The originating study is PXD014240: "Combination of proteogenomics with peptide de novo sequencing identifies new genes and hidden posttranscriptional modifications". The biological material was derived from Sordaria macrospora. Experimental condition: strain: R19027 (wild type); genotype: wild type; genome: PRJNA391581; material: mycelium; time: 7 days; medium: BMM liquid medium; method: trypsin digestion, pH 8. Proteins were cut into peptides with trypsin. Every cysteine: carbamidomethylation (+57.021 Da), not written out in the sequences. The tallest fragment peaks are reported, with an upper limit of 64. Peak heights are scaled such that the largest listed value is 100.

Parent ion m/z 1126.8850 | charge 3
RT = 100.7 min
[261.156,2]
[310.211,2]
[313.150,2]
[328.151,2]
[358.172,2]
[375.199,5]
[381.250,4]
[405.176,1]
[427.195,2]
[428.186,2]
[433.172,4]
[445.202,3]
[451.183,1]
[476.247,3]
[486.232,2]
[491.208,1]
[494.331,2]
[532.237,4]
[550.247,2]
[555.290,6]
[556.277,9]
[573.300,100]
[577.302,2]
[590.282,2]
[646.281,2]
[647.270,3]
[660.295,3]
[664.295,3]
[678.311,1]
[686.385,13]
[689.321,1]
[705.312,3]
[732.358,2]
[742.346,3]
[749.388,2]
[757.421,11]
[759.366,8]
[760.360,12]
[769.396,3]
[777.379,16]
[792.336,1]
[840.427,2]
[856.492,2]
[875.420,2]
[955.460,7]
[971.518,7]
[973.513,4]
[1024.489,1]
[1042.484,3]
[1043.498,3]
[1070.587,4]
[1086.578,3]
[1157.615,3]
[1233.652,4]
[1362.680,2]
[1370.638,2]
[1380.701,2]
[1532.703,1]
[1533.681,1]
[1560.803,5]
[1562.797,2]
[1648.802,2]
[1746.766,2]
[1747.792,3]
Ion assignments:
* 261.156 = y2
* 310.211 = IPV internal
* 313.150 = PTN internal
* 328.151 = PTE internal
* 358.172 = y3-NH3
* 375.199 = y3
* 381.250 = PVIA internal
* 427.195 = PTNN internal
* 433.172 = b4-H2O
* 451.183 = b4
* 476.247 = y4
* 494.331 = PVIAL internal
* 532.237 = b5-H2O
* 550.247 = b5
* 555.290 = y5-H2O
* 556.277 = y5-NH3
* 573.300 = y5
* 590.282 = PTEYV internal
* 646.281 = b6-H2O
* 647.270 = b6-NH3
* 664.295 = b6
* 686.385 = y6
* 705.312 = PTEYVD internal
* 749.388 = a7
* 757.421 = y7
* 759.366 = b7-H2O
* 760.360 = b7-NH3
* 777.379 = b7
* 856.492 = y8
* 971.518 = y9
* 1070.587 = y10
* 1086.578 = b10
* 1157.615 = b11
* 1233.652 = y11
* 1362.680 = y12
* 1560.803 = y14
Candidate peptides:
1) EASYVNIPVIALCDADSPTEYVDVAIPTNNK [high]
Modifications: only the fixed ones | Formula: C148H232N36O52S | Calculated mass: 3377.6337 Da | Mass error: -0.2 ppm | Matched intensity: 80% | Backbone bonds with an ion: 18 of 30 | Protein match: Small ribosomal subunit protein uS2 (RPS0, A0A8S8ZKC6) | Measured neutral mass: 3377.633 Da | Order taken from the database: E1-Y4, P8-I10, L12-S17, P18-T19, N30-K31